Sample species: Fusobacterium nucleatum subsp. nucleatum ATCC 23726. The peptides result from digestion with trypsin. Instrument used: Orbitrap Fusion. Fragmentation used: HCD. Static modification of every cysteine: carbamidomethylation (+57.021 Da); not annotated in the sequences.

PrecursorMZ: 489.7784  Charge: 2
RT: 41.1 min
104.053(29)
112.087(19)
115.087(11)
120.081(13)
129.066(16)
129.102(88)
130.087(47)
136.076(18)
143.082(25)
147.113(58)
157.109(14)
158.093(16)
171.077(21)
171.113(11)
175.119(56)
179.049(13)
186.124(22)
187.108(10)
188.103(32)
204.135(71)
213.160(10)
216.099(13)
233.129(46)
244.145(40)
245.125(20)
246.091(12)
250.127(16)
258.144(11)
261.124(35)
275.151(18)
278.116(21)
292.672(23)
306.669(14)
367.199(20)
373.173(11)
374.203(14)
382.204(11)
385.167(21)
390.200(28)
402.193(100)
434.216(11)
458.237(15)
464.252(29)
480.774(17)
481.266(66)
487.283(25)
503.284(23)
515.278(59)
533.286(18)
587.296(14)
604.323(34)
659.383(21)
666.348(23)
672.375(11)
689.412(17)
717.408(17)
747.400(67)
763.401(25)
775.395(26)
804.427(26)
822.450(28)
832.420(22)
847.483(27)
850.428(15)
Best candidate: RYNVAISR - 0.99
Elemental formula: C42H71N15O12 | Intensity explained: 26% | Backbone bonds with an ion: 7 of 7 | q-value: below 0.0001 | Source protein: Disulfide isomerase (HMPREF0397_0026, D5R9Z1) | Location: 1288-1295 | Measured neutral mass: 977.542 Da
Peak labels: {"R-NH3 immonium": 112.09, "Y immonium": 136.08, "y1-H2O": 157.11, "y1-NH3": 158.09, "y1": 175.12, "y2-NH3": 245.13, "b3": 434.22, "prec-H2O++": 480.77, "prec-NH3++": 481.27, "b4-H2O": 515.28, "b4": 533.29, "b5-NH3": 587.30, "b5": 604.32, "y6": 659.38, "a6": 689.41, "b6": 717.41, "y7": 822.45}
Another precursor seems to contribute: MNRIPYGK (2+), giving y1 147.11, y2 204.14, b2 246.09, y3 367.20, b3 402.19, y4 464.25, b6 775.40, b7 832.42, y7 847.48